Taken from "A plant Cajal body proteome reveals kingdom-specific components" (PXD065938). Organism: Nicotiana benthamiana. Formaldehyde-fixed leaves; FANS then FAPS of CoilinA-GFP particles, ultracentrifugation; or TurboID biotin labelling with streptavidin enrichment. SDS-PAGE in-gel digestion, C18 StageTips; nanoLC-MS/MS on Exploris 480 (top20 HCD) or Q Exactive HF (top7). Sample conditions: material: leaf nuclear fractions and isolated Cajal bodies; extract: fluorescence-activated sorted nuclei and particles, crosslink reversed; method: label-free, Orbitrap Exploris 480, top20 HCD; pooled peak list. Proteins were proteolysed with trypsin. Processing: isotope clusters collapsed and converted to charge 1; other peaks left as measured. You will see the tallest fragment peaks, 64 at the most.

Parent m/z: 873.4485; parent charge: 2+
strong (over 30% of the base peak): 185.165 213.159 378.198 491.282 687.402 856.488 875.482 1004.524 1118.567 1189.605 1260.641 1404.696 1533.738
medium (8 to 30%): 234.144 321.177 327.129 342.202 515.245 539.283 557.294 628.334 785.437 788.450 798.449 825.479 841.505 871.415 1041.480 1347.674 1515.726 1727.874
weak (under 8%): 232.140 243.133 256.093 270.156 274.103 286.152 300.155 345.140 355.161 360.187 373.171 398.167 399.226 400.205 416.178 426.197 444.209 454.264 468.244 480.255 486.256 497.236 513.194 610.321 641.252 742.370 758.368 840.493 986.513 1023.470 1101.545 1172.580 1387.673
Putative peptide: VIEGSAANESTPVIGSSK
Match confidence: 99%
Chemical formula: C73H124N20O29
Calculated mass: 1744.8843 Da
Mass error: -1.1 ppm
Share of listed intensity explained: 83%
Cleavages seen: 14 of 17
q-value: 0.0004
Source protein: Coilin (A0A650DI44)
Position in protein: 703-720
Measured neutral mass: 1744.882 Da
Order not shown by the fragments: V1-I2, P12-V13, S17-K18
Fragment ions: 687.402: y7, 1118.567: y11, 1189.605: y12, 185.165: a2, 378.198: y4, 875.482: y9, 1533.738: y16, 1404.696: y15, 213.159: b2, 1260.641: y13, 1004.524: y10, 491.282: y5, 788.450: y8, 1347.674: y14, 1515.726: y16-H2O, 539.283: b6-H2O, 342.202: b3, 557.294: b6, 871.415: b9, 234.144: y2, 321.177: y3, 1041.480: b11-H2O, 628.334: b7, 486.256: b5, 274.103: int(EGS), 1101.545: y11-NH3, 256.093: int(EGS-H2O), 986.513: y10-H2O, 300.155: int(IEG), 468.244: b5-H2O, 243.133: int(IE), 454.264: int(PVIGS), 742.370: b8, 345.140: int(EGSA), 610.321: b7-H2O, 758.368: y16-H2O²⁺, 1387.673: y15-NH3, 399.226: b4, 360.187: y4-H2O, 1172.580: y12-NH3